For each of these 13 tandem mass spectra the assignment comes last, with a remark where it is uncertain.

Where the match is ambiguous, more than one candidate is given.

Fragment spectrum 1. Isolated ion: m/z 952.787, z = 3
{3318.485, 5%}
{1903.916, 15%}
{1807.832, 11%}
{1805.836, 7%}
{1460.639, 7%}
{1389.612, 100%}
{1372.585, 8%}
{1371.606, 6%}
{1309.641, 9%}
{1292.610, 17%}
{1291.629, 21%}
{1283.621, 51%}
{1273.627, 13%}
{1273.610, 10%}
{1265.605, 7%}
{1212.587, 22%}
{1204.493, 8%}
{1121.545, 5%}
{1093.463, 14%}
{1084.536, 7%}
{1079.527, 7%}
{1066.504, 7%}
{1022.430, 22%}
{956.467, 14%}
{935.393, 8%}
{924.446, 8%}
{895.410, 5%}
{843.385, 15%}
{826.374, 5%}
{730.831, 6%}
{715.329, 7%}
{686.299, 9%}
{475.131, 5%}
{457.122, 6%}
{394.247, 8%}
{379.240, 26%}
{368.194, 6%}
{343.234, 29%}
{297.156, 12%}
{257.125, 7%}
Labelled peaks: y_3 +PTR[+6.0201] = 379.240 | y_8 = 935.393 | y_9 +S = 1022.430 | y_10 +A = 1093.463 | y_13 +PAQ = 1389.612 | y_14 +A = 1460.639 | y_14²⁺ = 730.831 | b_6 = 715.329 | b_7 +Q = 843.385 | b_8 +L = 956.467 | b_9 +Q = 1084.536 | b_10 +Q = 1212.587 | b_11 +A = 1283.621 | y_9-H3PO4 = 924.446 | y_11-NH3 = 1204.493 | y_13-H3PO4 = 1291.629 | y_13-H2O = 1371.606 | y_13-NH3 = 1372.585 | y_13-H2O²⁺ = 686.299 | b_9-H2O = 1066.504 | b_11-H2O = 1265.605 | int. QQ = 257.125 | int. PAQ = 297.156 | int. APAQ = 368.194
What it could be: {"ISEEQQQLQQALAPAQASSNSST[+79.9663]PTR[+6.0201]": "50%", "ISEEQQQLQQALAPAQASSNSS[+79.9663]TPTR[+6.0201]": "20%", "ISEEQQQLQQALAPAQASSNS[+79.9663]STPTR[+6.0201]": "15%", "ISEEQQQLQQALAPAQASS[+79.9663]NSSTPTR[+6.0201]": "5%"}
Protein: Golgin subfamily A member 4 (GOLGA4, Q13439)
Organism: Homo sapiens
Precursor neutral mass: 2855.339 Da

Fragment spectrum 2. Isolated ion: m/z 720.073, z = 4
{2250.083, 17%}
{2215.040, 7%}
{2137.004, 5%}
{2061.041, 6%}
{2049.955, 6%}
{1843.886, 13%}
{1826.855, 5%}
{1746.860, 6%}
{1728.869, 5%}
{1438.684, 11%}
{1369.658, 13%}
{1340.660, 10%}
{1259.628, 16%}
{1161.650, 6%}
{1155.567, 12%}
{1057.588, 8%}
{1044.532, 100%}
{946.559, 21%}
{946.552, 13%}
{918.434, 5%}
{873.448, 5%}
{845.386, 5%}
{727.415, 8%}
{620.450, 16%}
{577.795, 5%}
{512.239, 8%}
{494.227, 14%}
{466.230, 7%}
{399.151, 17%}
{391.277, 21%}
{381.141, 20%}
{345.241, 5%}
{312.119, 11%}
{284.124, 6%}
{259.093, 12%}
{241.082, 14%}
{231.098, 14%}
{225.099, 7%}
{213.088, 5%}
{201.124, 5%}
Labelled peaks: y_3 +PIR[+6.0201] = 391.277 | y_5 +PK[+4.0251] = 620.450 | y_8 +PC[+57.0215]S[+79.9663] = 1044.532 | y_10 +SQ = 1259.628 | y_16 = 1843.886 | b_2 +EE = 259.093 | y_6-H3PO4²⁺ = 345.241 | y_8-H3PO4 = 946.552 | y_9-NH3 = 1155.567 | y_9-H2O²⁺ = 577.795 | y_10-H3PO4 = 1161.650 | y_16-NH3 = 1826.855 | y_16-H3PO4²⁺ = 873.448 | y_18-H3PO4 = 2049.955 | y_19-H3PO4 = 2137.004 | y_20-H3PO4 = 2250.083 | b_2-H2O = 241.082 | b_3-H2O = 312.119 | b_4-H2O = 399.151 | b_5-H2O = 512.239 | a_2 = 231.098 | int. SL = 201.124 | int. SH = 225.099
What it could be: {"EEASLLSHS[+79.9663]PGTSNQSQPC[+57.0215]S[+79.9663]PK[+4.0251]PIR[+6.0201]": "70%", "EEASLLS[+79.9663]HSPGTSNQSQPC[+57.0215]S[+79.9663]PK[+4.0251]PIR[+6.0201]": "10%", "other": "20%"}
Precursor neutral mass: 2876.263 Da

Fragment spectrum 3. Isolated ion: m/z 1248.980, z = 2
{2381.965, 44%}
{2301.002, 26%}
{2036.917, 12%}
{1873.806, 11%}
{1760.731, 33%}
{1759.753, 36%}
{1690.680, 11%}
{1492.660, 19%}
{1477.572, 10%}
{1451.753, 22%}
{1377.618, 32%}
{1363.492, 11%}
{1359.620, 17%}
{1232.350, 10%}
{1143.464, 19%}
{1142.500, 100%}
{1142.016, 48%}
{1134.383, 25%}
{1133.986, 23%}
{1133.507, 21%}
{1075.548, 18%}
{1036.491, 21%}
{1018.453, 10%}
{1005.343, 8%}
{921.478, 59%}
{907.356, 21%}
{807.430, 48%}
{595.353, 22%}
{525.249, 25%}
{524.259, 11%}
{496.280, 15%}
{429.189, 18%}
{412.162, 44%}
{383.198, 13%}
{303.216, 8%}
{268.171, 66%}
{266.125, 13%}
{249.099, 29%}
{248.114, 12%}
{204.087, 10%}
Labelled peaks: y_2 +SR[+6.0201] = 268.171 | y_3 +D = 383.198 | y_4 +L = 496.280 | y_5 +V = 595.353 | y_7 +PD = 807.430 | y_8 +N = 921.478 | y_9 +D = 1036.491 | y_12 +EPD = 1377.618 | y_13 +D = 1492.660 | b_2 +QH = 266.125 | b_3 +Y = 429.189 | y_10-H2O = 1133.507 | y_12-H2O = 1359.620 | y_15-H3PO4 = 1690.680 | b_2-H2O = 248.114 | b_2-NH3 = 249.099 | b_3-NH3 = 412.162 | b_4-H2O = 524.259 | b_4-NH3 = 525.249 | b_9-NH3 = 1232.350 | b_11-H3PO4 = 1363.492
What it could be: {"QHYLS[+79.9663]S[+79.9663]EDEPDDNPDVLDSR[+6.0201]": "99%"}
Monoisotopic mass: 2495.9463 Da
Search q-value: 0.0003
Protein: Biorientation of chromosomes in cell division protein 1-like 1 (BOD1L1, Q8NFC6)
Organism: Homo sapiens
Precursor neutral mass: 2495.945 Da
Order taken from the database: Q1-H2, L4-E7, E9-D11, P14-D15, S19-R20

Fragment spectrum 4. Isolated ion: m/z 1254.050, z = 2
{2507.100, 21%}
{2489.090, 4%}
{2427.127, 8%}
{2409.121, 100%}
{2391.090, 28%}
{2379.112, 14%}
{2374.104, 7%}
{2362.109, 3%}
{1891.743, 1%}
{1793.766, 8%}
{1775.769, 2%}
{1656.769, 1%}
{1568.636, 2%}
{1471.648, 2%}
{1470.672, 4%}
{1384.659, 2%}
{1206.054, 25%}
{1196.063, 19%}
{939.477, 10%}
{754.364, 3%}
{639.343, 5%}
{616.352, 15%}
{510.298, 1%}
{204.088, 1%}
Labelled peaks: y_4 = 510.298 | y_5 +E = 639.343 | y_6 +D = 754.364 | y_13 = 1568.636 | y_16 +HAD = 1891.743 | b_5 = 616.352 | b_8 +HAD = 939.477 | b_12 = 1384.659 | y_13-H3PO4 = 1470.672 | y_16-H3PO4 = 1793.766 | p = 2507.100
What it could be: {"R[+6.0201]LPQDHADSC[+57.0215]VVSS[+79.9663]DDEELSR[+6.0201]": "45%", "R[+6.0201]LPQDHADSC[+57.0215]VVS[+79.9663]SDDEELSR[+6.0201]": "35%", "R[+6.0201]LPQDHADS[+79.9663]C[+57.0215]VVSSDDEELSR[+6.0201]": "5%"}
Protein: E3 ubiquitin-protein ligase RNF4 (RNF4, P78317)
Organism: Homo sapiens
Precursor neutral mass: 2506.085 Da

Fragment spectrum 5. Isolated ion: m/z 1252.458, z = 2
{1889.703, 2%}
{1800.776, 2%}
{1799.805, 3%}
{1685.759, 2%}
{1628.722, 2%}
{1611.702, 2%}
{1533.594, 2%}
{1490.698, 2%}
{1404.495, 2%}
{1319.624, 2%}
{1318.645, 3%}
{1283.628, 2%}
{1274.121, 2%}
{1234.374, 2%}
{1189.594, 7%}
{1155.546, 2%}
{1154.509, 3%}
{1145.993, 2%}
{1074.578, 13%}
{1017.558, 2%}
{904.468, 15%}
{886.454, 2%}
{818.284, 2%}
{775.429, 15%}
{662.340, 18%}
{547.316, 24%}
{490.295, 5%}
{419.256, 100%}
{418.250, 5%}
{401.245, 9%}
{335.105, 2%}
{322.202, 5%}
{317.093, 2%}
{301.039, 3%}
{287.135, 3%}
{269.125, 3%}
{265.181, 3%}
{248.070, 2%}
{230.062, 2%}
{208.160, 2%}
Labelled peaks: y_2 +GK[+4.0251] = 208.160 | y_3 +G = 265.181 | y_4 +G = 322.202 | y_5 +P = 419.256 | y_6 +A = 490.295 | y_7 +G = 547.316 | y_8 +D = 662.340 | y_9 +L = 775.429 | y_10 +E = 904.468 | y_11 +L = 1017.558 | y_12 +G = 1074.578 | y_13 +D = 1189.594 | y_14 +E = 1318.645 | y_16 +GD = 1490.698 | b_2 +C[+57.0215]S = 248.070 | b_3 +S = 335.105 | y_10-H2O = 886.454 | b_2-H2O = 230.062 | b_3-H2O = 317.093 | int. PGGG = 269.125
What it could be: {"C[+57.0215]SSS[+79.9663]SGGGS[+79.9663]SGDEDGLELDGAPGGGK[+4.0251]": "20%", "C[+57.0215]SSS[+79.9663]SGGGSS[+79.9663]GDEDGLELDGAPGGGK[+4.0251]": "20%", "C[+57.0215]SSSS[+79.9663]GGGS[+79.9663]SGDEDGLELDGAPGGGK[+4.0251]": "15%", "C[+57.0215]SSSS[+79.9663]GGGSS[+79.9663]GDEDGLELDGAPGGGK[+4.0251]": "15%", "other": "30%"}
Precursor neutral mass: 2502.901 Da

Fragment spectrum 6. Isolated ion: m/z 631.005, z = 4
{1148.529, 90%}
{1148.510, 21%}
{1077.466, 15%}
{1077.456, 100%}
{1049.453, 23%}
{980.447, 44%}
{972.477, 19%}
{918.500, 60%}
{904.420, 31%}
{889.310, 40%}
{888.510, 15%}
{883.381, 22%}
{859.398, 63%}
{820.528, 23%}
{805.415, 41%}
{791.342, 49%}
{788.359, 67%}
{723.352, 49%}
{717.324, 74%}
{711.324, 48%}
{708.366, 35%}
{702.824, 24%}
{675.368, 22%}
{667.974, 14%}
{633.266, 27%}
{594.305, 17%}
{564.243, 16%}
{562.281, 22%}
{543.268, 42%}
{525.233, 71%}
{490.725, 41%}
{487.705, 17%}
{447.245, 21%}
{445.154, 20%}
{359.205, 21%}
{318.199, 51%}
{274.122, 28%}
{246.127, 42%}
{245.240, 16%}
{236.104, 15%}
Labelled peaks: y_2 +HR[+6.0201] = 318.199 | y_3 +E = 447.245 | y_4 +F = 594.305 | y_5 +E = 723.352 | y_6 +C[+57.0215] = 883.381 | y_7 +P = 980.447 | y_7²⁺ = 490.725 | b_8 = 889.310 | b_8²⁺ = 445.154 | y_8-H3PO4 = 1049.453 | y_8-H3PO4²⁺ = 525.233 | y_9-H3PO4 = 1148.529 | y_11-H3PO4²⁺ = 711.324 | b_8-H3PO4 = 791.342 | b_9-H3PO4 = 904.420 | int. LC[+57.0215]-CO = 246.127 | int. LC[+57.0215] = 274.122 | int. PHDVD = 564.243
What it could be: {"SAS[+79.9663]PHDVDLC[+57.0215]LVS[+79.9663]PC[+57.0215]EFEHR[+6.0201]": "85%", "S[+79.9663]ASPHDVDLC[+57.0215]LVS[+79.9663]PC[+57.0215]EFEHR[+6.0201]": "15%"}
Monoisotopic mass: 2519.9948 Da
Protein: Microtubule-associated protein 1S (MAP1S, Q66K74)
Organism: Homo sapiens
Precursor neutral mass: 2519.991 Da
Order taken from the database: S1-D8, L9-S13, H19-R20

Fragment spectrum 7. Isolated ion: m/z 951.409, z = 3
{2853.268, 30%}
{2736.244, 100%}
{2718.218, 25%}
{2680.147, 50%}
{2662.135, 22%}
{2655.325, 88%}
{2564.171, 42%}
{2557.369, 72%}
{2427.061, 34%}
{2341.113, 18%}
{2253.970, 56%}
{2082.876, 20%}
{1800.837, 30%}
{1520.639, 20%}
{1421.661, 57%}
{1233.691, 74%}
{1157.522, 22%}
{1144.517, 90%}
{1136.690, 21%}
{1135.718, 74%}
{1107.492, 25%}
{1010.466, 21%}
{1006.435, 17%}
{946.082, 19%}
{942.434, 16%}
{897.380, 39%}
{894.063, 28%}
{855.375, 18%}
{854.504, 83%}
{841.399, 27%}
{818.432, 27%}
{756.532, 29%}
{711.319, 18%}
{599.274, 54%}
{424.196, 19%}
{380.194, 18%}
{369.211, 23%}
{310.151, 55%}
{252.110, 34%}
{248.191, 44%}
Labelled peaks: y_2 +PK[+4.0251] = 248.191 | y_5 +PSS[+79.9663] = 599.274 | y_7 +LE = 841.399 | y_9 +HE = 1107.492 | y_23 = 2680.147 | b_3 +TAH = 310.151 | b_4 +N = 424.196 | b_7 +SEA = 711.319 | b_9 +AD = 897.380 | b_10 +L = 1010.466 | b_18²⁺ = 1006.435 | b_20 +LE = 2253.970 | y_23-H2O = 2662.135 | int. HEL = 380.194
What it could be: {"TAHNSEAADLEESFNEHELEPSS[+79.9663]PK[+4.0251]": "80%", "TAHNSEAADLEESFNEHELEPS[+79.9663]SPK[+4.0251]": "10%"}
Protein: Isoform 2 of PHD finger protein 6 (PHF6, Q8IWS0-2)
Organism: Homo sapiens
Precursor neutral mass: 2851.205 Da

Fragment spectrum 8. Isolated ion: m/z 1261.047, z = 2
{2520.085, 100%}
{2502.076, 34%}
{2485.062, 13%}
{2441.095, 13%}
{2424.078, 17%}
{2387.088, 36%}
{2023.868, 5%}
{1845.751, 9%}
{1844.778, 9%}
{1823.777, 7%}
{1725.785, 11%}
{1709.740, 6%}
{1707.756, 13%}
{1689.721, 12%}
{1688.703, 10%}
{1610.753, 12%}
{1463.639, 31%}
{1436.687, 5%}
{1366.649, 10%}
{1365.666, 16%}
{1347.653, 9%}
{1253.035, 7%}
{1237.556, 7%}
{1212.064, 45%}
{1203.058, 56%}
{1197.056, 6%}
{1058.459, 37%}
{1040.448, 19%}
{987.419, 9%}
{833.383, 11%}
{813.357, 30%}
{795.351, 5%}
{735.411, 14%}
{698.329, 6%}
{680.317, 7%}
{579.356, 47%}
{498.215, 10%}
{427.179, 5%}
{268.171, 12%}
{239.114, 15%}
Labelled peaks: y_2 +SR[+6.0201] = 268.171 | y_5 +PTL = 579.356 | y_7 +SS[+79.9663] = 833.383 | y_11 = 1237.556 | y_13 +PE = 1463.639 | y_17 = 1823.777 | y_19 +SI = 2023.868 | b_2 +HT = 239.114 | b_4 +GM = 427.179 | b_5 +A = 498.215 | b_7 +SI = 698.329 | b_8 +D = 813.357 | b_10 +SS = 987.419 | b_11 +A = 1058.459 | b_17 = 1688.703 | y_7-H3PO4 = 735.411 | y_13-H3PO4 = 1365.666 | y_14-H3PO4 = 1436.687 | y_16-H3PO4 = 1610.753 | y_17-H3PO4 = 1725.785 | b_7-H2O = 680.317 | b_8-H2O = 795.351 | b_11-H2O = 1040.448 | b_19-H3PO4 = 1844.778 | p-H3PO4²⁺ = 1212.064
What it could be: {"HTGMASIDSSAPETTSDSS[+79.9663]PTLSR[+6.0201]": "85%", "HTGMASIDSSAPETTSDS[+79.9663]SPTLSR[+6.0201]": "5%"}
Monoisotopic mass: 2520.0783 Da
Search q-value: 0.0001
Protein: Zinc finger SWIM domain-containing protein 8 (ZSWIM8, A7E2V4)
Organism: Homo sapiens
Precursor neutral mass: 2520.079 Da
Order taken from the database: H1-T2, G3-M4, S6-I7, P12-E13, T14-D17, S18-S19, P20-L22, S23-R24

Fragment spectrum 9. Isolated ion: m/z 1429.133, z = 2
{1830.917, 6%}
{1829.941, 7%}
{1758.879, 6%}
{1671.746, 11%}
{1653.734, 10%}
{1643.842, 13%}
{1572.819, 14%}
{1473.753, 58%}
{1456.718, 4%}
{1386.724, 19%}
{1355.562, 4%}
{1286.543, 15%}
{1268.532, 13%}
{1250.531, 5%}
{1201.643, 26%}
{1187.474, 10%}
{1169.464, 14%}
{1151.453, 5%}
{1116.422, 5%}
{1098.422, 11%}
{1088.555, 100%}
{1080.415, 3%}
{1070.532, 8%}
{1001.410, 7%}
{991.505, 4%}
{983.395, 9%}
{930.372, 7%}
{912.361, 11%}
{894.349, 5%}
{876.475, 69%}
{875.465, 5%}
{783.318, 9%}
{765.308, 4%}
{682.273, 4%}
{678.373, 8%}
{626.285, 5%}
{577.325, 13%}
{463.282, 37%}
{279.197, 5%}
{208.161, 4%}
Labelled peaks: y_2 +GK[+4.0251] = 208.161 | y_3 +A = 279.197 | y_5 +PS = 463.282 | y_6 +N = 577.325 | y_7 +T = 678.373 | y_9 +PT = 876.475 | y_10 +D = 991.505 | y_11 +P = 1088.555 | y_12 +L = 1201.643 | y_14 +GQ = 1386.724 | y_15 +S = 1473.753 | y_16 +V = 1572.819 | y_17 +A = 1643.842 | y_18 +D = 1758.879 | y_19 +A = 1829.941 | y_11-H2O = 1070.532 | y_15-NH3 = 1456.718 | b_9-H3PO4 = 930.372 | b_10-H3PO4 = 1001.410 | b_11-H3PO4 = 1116.422 | b_12-H3PO4 = 1187.474 | b_13-H3PO4 = 1286.543 | b_17-H3PO4 = 1671.746
What it could be: {"EEGS[+79.9663]LSDTEADAVSGQLPDPTTNPSAGK[+4.0251]": "45%", "EEGSLS[+79.9663]DTEADAVSGQLPDPTTNPSAGK[+4.0251]": "40%", "EEGSLSDT[+79.9663]EADAVSGQLPDPTTNPSAGK[+4.0251]": "10%"}
Protein: Leucine-rich repeat-containing protein 47 (LRRC47, Q8N1G4)
Organism: Homo sapiens
Precursor neutral mass: 2856.251 Da

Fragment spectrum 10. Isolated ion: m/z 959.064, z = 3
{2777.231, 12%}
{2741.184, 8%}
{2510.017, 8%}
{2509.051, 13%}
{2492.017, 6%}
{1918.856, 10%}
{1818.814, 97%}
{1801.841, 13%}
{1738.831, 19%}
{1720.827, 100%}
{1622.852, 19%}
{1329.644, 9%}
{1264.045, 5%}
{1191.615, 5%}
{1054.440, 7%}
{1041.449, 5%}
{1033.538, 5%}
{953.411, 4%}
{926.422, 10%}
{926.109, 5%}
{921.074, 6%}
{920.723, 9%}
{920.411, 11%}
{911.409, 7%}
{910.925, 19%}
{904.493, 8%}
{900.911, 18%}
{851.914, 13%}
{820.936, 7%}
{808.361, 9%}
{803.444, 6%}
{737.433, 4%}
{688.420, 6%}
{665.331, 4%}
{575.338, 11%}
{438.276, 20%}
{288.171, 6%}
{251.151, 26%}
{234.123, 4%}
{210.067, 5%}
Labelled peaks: y_4 = 438.276 | y_5 +H = 575.338 | y_5²⁺ = 288.171 | y_6 +L = 688.420 | y_7 +D = 803.444 | y_8 +T = 904.493 | y_9 +E = 1033.538 | y_11 +GT = 1191.615 | b_2 +LH = 251.151 | b_7 = 808.361 | b_9 +MD = 1054.440 | y_24-H3PO4²⁺ = 1264.045
What it could be: {"LHNENAEMDSDSSSS[+79.9663]GTETDLHGSLR[+6.0201]": "20%", "LHNENAEMDSDSS[+79.9663]SSGTETDLHGSLR[+6.0201]": "20%", "LHNENAEMDS[+79.9663]DSSSSGTETDLHGSLR[+6.0201]": "15%", "LHNENAEMDSDS[+79.9663]SSSGTETDLHGSLR[+6.0201]": "15%", "other": "30%"}
Precursor neutral mass: 2874.170 Da

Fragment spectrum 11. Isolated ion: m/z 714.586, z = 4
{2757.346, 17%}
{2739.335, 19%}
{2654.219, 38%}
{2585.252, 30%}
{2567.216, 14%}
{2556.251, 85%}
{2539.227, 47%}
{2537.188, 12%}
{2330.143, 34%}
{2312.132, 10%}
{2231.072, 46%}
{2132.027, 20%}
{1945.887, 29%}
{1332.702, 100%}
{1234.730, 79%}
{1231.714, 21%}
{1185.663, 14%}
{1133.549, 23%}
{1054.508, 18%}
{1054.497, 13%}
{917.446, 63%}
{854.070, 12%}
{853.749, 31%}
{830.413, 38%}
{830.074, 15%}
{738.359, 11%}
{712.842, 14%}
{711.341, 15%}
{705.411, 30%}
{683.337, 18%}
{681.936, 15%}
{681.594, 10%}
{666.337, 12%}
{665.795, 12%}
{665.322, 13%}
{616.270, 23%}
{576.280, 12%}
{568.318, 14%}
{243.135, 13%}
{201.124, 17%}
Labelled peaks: y_5 = 568.318 | y_6 +D = 683.337 | y_7 +F = 830.413 | y_8 +S = 917.446 | y_9 +H = 1054.497 | y_13²⁺ = 712.842 | y_19 = 2132.027 | y_19³⁺ = 711.341 | y_20 +V = 2231.072 | y_21 +V = 2330.143 | y_23³⁺ +GT = 830.074 | b_2 +SL = 201.124 | y_6-H2O = 665.322 | y_21-H2O = 2312.132
What it could be: {"SLS[+79.9663]GTVVSER[+6.0201]EEAPVSSHSFDSSNVR[+6.0201]": "65%", "SLSGT[+79.9663]VVSER[+6.0201]EEAPVSSHSFDSSNVR[+6.0201]": "15%", "other": "20%"}
Precursor neutral mass: 2854.315 Da

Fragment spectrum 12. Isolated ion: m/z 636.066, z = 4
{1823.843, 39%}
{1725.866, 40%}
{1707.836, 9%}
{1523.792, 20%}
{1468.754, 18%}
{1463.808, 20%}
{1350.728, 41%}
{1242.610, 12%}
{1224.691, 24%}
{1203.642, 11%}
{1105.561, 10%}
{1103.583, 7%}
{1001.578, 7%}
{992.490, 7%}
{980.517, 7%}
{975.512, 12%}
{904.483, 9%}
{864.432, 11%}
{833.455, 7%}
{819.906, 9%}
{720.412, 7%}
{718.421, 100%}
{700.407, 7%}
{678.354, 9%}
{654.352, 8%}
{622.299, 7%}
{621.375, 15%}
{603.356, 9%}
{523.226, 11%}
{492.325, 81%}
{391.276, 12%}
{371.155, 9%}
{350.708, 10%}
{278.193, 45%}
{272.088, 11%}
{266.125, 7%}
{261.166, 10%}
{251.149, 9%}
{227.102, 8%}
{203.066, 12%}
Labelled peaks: y_2 +PR[+6.0201] = 278.193 | y_3 +L = 391.276 | y_4 +T = 492.325 | y_5 +E = 621.375 | y_6 +P = 718.421 | y_7 +D = 833.455 | y_8 +A = 904.483 | y_9 +A = 975.512 | y_10 +Q = 1103.583 | y_17²⁺ = 980.517 | b_2 +SD = 203.066 | b_16 = 1823.843 | y_2-NH3 = 261.166 | y_5-H2O = 603.356 | y_6-H2O = 700.407 | y_6-H2O²⁺ = 350.708 | b_3-H3PO4 = 272.088 | b_4-H3PO4 = 371.155 | b_11-H3PO4 = 1203.642 | b_13-H3PO4 = 1468.754 | b_16-H3PO4 = 1725.866 | int. PE = 227.102 | int. IH = 251.149 | int. HQ = 266.125
What it could be: {"SDS[+79.9663]VIHLQEIVHQAADPETLPR[+6.0201]": "90%", "S[+79.9663]DSVIHLQEIVHQAADPETLPR[+6.0201]": "10%"}
Monoisotopic mass: 2540.2368 Da
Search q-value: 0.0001
Protein: Zinc finger FYVE domain-containing protein 26 (ZFYVE26, Q68DK2)
Organism: Homo sapiens
Precursor neutral mass: 2540.235 Da
Order taken from the database: S1-D2, S3-I5, H6-H12, P21-R22

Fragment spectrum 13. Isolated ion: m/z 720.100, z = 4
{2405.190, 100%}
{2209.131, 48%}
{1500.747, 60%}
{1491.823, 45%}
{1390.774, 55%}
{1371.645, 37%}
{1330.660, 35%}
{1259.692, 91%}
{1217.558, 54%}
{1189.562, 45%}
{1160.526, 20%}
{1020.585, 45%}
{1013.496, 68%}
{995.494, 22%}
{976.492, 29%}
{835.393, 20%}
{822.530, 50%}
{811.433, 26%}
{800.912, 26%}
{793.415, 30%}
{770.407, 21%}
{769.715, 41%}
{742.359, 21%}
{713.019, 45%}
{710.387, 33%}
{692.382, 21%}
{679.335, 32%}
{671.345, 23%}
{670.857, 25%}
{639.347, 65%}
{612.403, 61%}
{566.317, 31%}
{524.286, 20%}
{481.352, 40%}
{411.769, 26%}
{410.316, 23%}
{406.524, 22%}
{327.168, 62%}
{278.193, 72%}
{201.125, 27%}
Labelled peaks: y_2 +PR[+6.0201] = 278.193 | y_3 +K[+4.0251] = 410.316 | y_4 +A = 481.352 | y_7 +PIM = 822.530 | y_7²⁺ = 411.769 | b_5 = 524.286 | b_7 +SV = 710.387 | b_8 +T = 811.433 | b_10 +SD = 1013.496 | b_11 +M[+15.9949] = 1160.526 | y_11-H3PO4²⁺ = 639.347 | y_11-H2O²⁺ = 679.335 | y_12-H3PO4 = 1390.774 | y_13-H3PO4 = 1491.823 | b_7-H2O = 692.382 | b_10-H2O = 995.494 | int. IS = 201.125
What it could be: {"SVISHSVTSDM[+15.9949]QTIEQES[+79.9663]PIMAK[+4.0251]PR[+6.0201]": "98%"}
Monoisotopic mass: 2876.3694 Da
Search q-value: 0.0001
Protein: ADP-ribosylation factor GTPase-activating protein 3 (ARFGAP3, Q9NP61)
Organism: Homo sapiens
Precursor neutral mass: 2876.371 Da
Order taken from the database: S1-H5, S6-V7, S9-D10, Q12-S18, P19-M21, P24-R25

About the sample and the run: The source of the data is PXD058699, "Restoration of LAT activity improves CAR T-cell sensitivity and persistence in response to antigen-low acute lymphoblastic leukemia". Sample source (organism): Homo sapiens. The protease here was trypsin. The mass spectrometer used for acquisition was Q Exactive HF-X. The software merged each recognised isotope cluster into one peak at charge 1.